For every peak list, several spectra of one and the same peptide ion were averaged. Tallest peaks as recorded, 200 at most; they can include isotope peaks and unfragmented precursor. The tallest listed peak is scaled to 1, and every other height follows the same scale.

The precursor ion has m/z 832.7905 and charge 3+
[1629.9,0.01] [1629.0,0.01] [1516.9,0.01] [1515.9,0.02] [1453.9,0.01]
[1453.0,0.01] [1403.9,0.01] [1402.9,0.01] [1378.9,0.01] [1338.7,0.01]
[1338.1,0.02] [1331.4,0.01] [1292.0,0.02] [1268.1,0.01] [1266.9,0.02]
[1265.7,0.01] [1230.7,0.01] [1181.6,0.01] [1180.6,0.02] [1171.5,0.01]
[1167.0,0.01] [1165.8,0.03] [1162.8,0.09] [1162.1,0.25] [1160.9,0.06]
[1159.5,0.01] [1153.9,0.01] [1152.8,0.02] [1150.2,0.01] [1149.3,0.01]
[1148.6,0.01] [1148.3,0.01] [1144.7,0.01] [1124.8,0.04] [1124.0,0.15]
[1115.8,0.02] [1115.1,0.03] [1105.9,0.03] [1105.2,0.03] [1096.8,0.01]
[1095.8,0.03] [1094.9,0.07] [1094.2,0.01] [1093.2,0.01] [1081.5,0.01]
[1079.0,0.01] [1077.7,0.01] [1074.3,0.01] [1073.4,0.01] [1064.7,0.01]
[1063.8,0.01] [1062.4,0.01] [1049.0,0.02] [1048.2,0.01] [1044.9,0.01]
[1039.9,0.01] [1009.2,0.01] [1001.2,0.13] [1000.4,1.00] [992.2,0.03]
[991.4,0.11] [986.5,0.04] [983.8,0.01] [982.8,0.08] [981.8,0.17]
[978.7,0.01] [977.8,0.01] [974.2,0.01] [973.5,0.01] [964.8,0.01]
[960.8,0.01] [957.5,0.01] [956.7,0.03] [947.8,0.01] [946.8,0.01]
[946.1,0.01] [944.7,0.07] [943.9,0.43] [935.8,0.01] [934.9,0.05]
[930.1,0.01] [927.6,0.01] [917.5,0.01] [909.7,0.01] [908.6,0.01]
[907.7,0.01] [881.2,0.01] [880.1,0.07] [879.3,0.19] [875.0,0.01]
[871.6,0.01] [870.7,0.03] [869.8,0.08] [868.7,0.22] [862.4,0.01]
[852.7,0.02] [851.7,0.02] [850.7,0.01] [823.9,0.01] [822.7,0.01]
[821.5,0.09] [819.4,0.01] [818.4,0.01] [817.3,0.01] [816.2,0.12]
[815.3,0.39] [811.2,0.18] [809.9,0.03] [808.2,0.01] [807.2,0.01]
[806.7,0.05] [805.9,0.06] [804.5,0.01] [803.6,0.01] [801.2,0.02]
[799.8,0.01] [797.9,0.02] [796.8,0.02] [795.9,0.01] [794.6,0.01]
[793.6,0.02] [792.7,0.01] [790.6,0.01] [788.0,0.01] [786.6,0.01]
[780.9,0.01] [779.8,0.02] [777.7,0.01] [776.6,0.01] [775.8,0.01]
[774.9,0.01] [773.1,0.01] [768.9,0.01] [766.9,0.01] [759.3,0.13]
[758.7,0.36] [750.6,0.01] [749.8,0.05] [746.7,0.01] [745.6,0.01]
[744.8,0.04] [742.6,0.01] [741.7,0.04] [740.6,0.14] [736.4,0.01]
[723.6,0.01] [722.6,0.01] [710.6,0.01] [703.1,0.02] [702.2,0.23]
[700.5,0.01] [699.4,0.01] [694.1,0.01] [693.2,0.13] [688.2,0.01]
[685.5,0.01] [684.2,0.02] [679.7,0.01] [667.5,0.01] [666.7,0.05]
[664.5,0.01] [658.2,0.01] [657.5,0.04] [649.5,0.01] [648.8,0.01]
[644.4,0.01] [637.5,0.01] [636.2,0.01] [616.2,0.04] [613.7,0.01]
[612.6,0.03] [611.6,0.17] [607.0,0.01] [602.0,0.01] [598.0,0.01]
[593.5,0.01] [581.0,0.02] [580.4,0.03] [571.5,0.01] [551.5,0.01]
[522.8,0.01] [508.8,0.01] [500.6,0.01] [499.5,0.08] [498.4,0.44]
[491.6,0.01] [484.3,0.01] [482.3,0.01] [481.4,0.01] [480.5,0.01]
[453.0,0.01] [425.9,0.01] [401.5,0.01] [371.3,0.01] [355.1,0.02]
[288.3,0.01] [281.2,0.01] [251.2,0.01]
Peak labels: {"498.4": "y4", "499.5": "y4 13C", "580.4": "b10++", "611.6": "y5", "612.6": "y5 13C", "616.2": "b11++", "657.5": "b12-H2O++", "666.7": "b12++", "693.2": "b13-H2O++", "702.2": "b13++", "740.6": "y6", "741.7": "y6 13C", "758.7": "b14++", "793.6": "b7", "794.6": "b7 13C", "815.3": "b15++", "868.7": "y7", "869.8": "y7 13C", "879.3": "b16++", "943.9": "b17++", "981.8": "y8", "982.8": "y8 13C", "991.4": "b18-H2O++", "1000.4": "b18++", "1094.9": "y9", "1095.8": "y9 13C", "1105.2": "b20++", "1124.0": "y20++", "1152.8": "b21-H2O++", "1162.1": "b21++", "1165.8": "y10", "1167.0": "y10 13C", "1515.9": "b14", "1516.9": "b14 13C"}
Candidates: {"HLTQALENHDATAILQELPLLR": "99%"}
Modified residues: none | Formula: C110H182N32O34 | Share of listed intensity explained: 66% | Bond coverage: 13 of 21 | From protein: BPI fold-containing family B member 1 (Bpifb1, A0JPN3) | Species: Rattus norvegicus | Order not shown by the fragments: H1-L2, T3-E7, N8-D10, P19-L20

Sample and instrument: Organism: Rattus norvegicus. Note that fragmentation was by CID. Fragments were measured at unit resolution, so match them within 0.5 m/z.